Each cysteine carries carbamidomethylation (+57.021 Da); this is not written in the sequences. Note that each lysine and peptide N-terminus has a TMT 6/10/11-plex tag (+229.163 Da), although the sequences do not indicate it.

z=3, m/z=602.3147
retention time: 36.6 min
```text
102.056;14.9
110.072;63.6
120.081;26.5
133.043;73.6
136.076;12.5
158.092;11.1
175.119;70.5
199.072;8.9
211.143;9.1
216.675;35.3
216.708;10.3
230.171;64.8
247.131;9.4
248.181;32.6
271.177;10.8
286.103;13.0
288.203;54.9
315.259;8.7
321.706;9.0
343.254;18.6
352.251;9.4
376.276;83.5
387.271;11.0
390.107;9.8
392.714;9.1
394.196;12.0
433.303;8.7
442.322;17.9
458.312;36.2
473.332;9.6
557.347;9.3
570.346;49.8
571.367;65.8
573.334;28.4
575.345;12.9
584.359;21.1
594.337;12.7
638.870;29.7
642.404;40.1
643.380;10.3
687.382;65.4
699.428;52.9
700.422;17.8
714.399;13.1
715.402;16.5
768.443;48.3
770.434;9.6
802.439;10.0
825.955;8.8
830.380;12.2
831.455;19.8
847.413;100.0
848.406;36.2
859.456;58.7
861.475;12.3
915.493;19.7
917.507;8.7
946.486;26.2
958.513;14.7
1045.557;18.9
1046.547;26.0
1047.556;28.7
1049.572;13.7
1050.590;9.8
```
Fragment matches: E immonium 102.06, C(cam) immonium 133.04, y1-NH3 158.09, y1 175.12, whole tag 230.17, y2-NH3 271.18, y2 288.20, a1 315.26, b1 343.25, y3 387.27, internal CND 390.11, b2 442.32, y4 458.31, b3 571.37, y5 573.33, b4 642.40, y6 687.38, b5 699.43, y7-NH3 830.38, y7 847.41, b6 859.46, y8 946.49, b7 958.51
Matches:
1. IVEAGCVCNDAVIR, probability 0.99
PTMs: only the fixed ones
Elemental formula: C72[13C]4H130N21[15N]O24S2
Theoretical neutral mass: 1803.9174 Da
Precursor error: +2.7 ppm
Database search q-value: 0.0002
Species: Rattus norvegicus
Precursor neutral mass: 1803.922 Da
Order not shown by the fragments: none

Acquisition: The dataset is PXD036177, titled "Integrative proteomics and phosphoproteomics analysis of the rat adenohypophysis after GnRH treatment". Biological source: Rattus norvegicus. The sample: material: adenohypophysis; multiplexed conditions: negative control and GnRH (gonadorelin) treated. Enzyme used for proteolysis: trypsin. The spectra come from Q Exactive HF, and fragmentation was by HCD.